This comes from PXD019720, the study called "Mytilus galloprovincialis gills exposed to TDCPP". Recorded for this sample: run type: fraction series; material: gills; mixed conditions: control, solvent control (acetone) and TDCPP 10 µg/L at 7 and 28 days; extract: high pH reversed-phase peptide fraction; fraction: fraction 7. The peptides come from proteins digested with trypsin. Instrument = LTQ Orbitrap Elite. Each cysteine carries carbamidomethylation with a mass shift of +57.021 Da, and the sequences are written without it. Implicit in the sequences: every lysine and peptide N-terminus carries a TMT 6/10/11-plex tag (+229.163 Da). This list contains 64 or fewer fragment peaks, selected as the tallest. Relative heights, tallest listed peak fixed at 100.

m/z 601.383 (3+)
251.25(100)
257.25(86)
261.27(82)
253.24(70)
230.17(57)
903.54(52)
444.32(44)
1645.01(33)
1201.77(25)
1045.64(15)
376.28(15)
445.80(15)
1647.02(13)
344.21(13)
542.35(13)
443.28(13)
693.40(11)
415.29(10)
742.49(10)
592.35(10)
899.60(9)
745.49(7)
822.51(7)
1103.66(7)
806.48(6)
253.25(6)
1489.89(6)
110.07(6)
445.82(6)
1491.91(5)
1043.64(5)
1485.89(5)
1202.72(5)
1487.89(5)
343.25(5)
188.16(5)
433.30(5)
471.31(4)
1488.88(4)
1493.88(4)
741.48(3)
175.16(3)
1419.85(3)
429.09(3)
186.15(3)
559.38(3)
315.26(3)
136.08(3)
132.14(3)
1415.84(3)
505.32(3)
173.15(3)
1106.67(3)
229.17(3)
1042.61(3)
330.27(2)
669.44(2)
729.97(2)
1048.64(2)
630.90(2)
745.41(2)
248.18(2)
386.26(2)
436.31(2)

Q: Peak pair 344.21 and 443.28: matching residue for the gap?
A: Between the peaks lies a gap of 99.07, matching valine (V), for which the residue mass is 99.07.

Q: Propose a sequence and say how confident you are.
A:
1. NVVKPLTSEK (confidence 0.99)

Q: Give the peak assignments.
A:
- 230.17: whole tag
- 344.21: b1
- 376.28: y1
- 415.29: a2
- 443.28: b2
- 505.32: y2
- 542.35: b3
- 592.35: y3
- 630.90: y7++
- 693.40: y4
- 729.97: y9++
- 806.48: y5
- 899.60: b4
- 903.54: y6

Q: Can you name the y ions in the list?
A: y1, y2, y3, y4, y5, y6, y7 and y9.

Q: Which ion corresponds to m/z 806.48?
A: The signal at m/z 806.48 corresponds to y5, namely the last 5 residues (LTSEK), charge 1+.

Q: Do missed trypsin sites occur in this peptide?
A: No, none.